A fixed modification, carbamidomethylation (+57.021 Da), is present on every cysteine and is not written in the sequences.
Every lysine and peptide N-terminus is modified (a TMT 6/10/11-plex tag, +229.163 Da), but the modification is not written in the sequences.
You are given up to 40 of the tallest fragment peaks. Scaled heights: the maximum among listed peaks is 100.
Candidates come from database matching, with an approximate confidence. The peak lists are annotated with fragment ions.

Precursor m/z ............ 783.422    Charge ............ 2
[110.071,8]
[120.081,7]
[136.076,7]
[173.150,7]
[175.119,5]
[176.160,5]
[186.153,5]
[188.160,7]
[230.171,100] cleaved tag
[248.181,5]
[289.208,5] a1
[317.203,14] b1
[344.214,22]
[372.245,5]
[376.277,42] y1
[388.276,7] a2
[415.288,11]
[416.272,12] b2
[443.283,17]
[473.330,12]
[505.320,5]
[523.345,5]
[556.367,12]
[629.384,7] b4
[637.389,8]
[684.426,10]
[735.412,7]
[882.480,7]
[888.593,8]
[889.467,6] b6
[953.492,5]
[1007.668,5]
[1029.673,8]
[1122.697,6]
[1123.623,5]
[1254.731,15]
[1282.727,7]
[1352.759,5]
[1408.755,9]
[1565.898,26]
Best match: SVVNMEWDK, probability 99%
Calculated mass: 1564.8325 Da; Matched intensity: 41%; Cleavages seen: 5 of 8; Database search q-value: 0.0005; Protein: Bifunctional glutamate/proline--tRNA ligase (EPRS1, P07814); Residues: 483-491; Species: Homo sapiens; Neutral mass: 1564.829 Da; Order taken from the database: V3-N4, M5-E6, W7-D8

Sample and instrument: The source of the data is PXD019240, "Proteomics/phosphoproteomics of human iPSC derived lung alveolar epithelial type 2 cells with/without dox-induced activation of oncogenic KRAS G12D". Biological source: Homo sapiens. The sample: strain: iPSC line with NKX2-1 GFP and SFTPC tdTomato reporters; material: iPSC-derived alveolar epithelial type 2 cells; genotype: doxycycline-inducible KRAS G12D in AAVS1; extract: whole proteome; tmt mix: doxycycline vs vehicle. Proteolysis was carried out with trypsin. Instrument used: Q Exactive HF-X. Fragment peaks have been charge-reduced to 1+ wherever their charge could be determined.